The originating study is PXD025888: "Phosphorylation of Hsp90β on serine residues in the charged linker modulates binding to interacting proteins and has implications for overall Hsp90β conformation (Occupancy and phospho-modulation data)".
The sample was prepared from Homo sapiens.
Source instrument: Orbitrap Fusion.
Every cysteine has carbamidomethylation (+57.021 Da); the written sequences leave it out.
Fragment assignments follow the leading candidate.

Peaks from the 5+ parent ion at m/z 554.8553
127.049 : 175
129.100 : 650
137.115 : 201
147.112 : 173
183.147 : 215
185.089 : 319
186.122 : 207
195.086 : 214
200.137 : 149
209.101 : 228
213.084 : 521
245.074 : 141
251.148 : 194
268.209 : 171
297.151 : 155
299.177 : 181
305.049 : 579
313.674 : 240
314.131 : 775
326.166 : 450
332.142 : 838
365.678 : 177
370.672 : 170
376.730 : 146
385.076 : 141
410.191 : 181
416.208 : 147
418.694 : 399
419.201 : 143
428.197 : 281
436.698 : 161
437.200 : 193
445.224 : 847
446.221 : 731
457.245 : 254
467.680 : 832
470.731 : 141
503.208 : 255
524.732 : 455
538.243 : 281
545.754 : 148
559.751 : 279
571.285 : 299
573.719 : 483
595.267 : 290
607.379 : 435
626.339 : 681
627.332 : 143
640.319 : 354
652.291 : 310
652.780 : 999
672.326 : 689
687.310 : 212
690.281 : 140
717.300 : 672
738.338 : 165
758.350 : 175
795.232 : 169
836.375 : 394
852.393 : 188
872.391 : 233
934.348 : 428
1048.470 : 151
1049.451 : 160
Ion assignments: none
Sequence: unidentified
Observed mass: 2769.240 Da